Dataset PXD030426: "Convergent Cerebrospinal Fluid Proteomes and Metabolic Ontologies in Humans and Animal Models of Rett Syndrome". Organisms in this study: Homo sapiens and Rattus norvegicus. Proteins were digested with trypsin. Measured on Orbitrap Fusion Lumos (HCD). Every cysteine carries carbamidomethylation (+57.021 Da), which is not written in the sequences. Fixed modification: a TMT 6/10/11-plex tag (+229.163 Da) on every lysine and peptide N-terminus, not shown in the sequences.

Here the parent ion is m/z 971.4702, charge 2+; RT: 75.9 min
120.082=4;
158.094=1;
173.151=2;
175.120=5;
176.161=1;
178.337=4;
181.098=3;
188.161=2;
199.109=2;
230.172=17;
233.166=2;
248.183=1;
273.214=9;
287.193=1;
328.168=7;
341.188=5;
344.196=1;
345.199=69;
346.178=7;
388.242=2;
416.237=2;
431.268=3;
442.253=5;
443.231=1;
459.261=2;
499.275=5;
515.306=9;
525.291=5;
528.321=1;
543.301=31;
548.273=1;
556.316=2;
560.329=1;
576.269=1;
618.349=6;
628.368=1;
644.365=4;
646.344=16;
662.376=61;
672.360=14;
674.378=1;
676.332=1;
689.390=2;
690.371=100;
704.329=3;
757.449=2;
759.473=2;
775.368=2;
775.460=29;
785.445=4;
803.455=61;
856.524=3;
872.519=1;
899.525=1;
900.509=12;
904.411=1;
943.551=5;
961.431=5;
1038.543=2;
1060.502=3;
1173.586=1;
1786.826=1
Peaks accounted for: 120.082 -> imm F | 158.094 -> y1-NH3 | 175.120 -> y1 | 230.172 -> tag ion | 287.193 -> b1 | 388.242 -> a2 | 416.237 -> b2 | 548.273 -> a3 | 576.269 -> b3 | 676.332 -> a4 | 704.329 -> b4 | 775.368 -> b5 | 904.411 -> b6 | 961.431 -> b7 | 1038.543 -> y9 | 1060.502 -> b8 | 1173.586 -> b9
Rank 1: GECQAEGVLFFQGDR
Confidence: good
Mods: only the fixed ones
Calculated monoisotopic mass: 1940.9254 Da
Mass error: +0.3 ppm
Backbone bonds with an ion: 10 of 14
Organism: Homo sapiens
Neutral mass: 1940.926 Da